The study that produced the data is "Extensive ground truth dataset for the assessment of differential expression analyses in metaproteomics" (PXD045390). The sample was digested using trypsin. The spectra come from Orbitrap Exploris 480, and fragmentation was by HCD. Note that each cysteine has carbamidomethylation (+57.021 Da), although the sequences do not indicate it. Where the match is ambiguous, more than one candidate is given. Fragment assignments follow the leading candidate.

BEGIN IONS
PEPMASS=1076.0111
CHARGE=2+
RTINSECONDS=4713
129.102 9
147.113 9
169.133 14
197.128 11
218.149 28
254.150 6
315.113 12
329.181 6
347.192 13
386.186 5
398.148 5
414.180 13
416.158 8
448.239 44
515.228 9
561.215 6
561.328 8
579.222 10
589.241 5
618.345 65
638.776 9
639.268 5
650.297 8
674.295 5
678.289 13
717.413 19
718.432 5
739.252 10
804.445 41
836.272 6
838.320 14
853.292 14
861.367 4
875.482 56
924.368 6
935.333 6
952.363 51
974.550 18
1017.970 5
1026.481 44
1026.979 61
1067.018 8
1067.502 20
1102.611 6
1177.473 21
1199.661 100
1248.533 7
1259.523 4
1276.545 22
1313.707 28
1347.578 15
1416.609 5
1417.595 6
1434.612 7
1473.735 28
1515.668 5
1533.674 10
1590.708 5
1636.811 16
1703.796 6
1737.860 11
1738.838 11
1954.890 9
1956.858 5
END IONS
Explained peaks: y1 +K 147.113, y2 +A 218.149, y3 +E 347.192, y4 +T 448.239, y5 +I 561.328, y6 +G 618.345, y7 +V 717.413, y8 +S 804.445, y9 +A 875.482, y10 +V 974.550, y11 +Q 1102.611, y12 +P 1199.661, y13 +N 1313.707, y14 +C 1473.735, y15 +Y 1636.811, y16 +T 1737.860, y18 +GC 1954.890, y19++ +P 1026.481, b2 +VP 197.128, b3 +G 254.150, b4 +C 414.180, b5 +T 515.228, b6 +Y 678.289, b7 +C 838.320, b8 +N 952.363, b10 +PQ 1177.473, b11 +V 1276.545, b12 +A 1347.578, b13 +S 1434.612, b14 +V 1533.674, b15 +G 1590.708, b16 +I 1703.796, y1-H2O 129.102, y3-H2O 329.181, y19-NH3++ 1017.970, b8-NH3 935.333, b11-NH3 1259.523, b13-H2O 1416.609, b13-NH3 1417.595, b14-H2O 1515.668, a2 169.133, a4 386.186, a6 650.297, a8 924.368, p-H2O++ 1067.018, p-NH3++ 1067.502, internal-PGC 315.113, internal-PGCT 416.158, internal-PGCTY 579.222, internal-PGCTYC 739.252, y19++ iso1 1026.979
What it could be:
1. VPGCTYCNPQVASVGITEAK (about even, 50%)
2. VPGCTYCNPQVASVGLTEAK (about even, 50%)
Neutral mass: 2150.008 Da